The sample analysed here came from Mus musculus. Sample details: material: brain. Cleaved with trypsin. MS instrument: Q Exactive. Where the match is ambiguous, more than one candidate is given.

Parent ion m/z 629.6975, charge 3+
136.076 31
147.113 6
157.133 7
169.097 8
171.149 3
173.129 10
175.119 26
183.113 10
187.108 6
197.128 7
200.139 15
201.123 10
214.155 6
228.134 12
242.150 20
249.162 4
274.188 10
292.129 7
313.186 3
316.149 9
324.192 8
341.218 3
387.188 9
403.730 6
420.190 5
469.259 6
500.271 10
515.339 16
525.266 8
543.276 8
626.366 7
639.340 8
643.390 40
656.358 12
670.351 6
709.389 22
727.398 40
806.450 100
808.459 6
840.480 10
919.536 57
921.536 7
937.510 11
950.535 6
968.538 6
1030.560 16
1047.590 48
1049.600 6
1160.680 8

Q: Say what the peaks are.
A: 175.119 is y1+; 274.188 is y2+; 643.390 is y5+; 806.450 is y6+; 403.730 is y6++; 919.536 is y7+; 1047.590 is y8+; 1160.680 is y9+; 228.134 is b2+; 341.218 is b3+; 543.276 is b5+; 656.358 is b6+; 727.398 is b7+; 840.480 is b8+; 968.538 is b9+; 626.366 is y5-NH3+; 1030.560 is y8-NH3+; 324.192 is b3-NH3+; 525.266 is b5-H2O+; 639.340 is b6-NH3+; 709.389 is b7-H2O+; 950.535 is b9-H2O+; 200.139 is a2+; 173.129 is int(LS-CO); 183.113 is int(LS-H2O); 201.123 is int(LS); 214.155 is int(IQ-CO); 242.150 is int(IQ); 292.129 is int(YQ); 313.186 is int(AIQ); 316.149 is int(LSD); 387.188 is int(SDLA); 420.190 is int(YQQ); 136.076 is immonium Y

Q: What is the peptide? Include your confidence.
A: QVLSDLAIQIYQQLVR
P(correct): 99%
Also possible: none